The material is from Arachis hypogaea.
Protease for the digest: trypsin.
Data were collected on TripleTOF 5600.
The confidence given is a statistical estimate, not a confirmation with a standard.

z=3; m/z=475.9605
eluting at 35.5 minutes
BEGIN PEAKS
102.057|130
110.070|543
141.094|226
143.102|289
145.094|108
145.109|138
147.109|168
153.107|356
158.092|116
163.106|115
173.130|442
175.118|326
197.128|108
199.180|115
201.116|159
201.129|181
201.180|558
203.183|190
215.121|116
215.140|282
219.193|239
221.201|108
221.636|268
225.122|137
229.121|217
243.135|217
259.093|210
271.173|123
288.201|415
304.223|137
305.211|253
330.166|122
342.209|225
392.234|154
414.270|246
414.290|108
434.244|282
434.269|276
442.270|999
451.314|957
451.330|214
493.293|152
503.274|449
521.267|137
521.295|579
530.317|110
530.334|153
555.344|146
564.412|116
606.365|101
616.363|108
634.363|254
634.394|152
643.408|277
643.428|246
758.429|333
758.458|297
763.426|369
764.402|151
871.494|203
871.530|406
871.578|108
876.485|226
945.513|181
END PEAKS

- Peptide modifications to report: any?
  Yes. On the peptide: an iTRAQ 8-plex tag on the N-terminus.

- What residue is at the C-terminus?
  Residue: arginine (R).

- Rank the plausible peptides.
  (+304.21)-HILDILEIR
Confidence in the match: almost certain

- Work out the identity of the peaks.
  110.07: immonium H | 158.09: y1-NH3 | 175.12: y1 | 221.64: b1 2+ | 271.17: y2-NH3 | 288.20: y2 | 305.21: cleaved tag | 392.23: b4 2+ | 414.27: a1 | 442.27: b1 | 530.33: y4 | 555.34: b2 | 643.41: y5 | 758.43: y6 | 871.53: y7

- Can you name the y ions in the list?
  y1, y2, y4, y5, y6 and y7.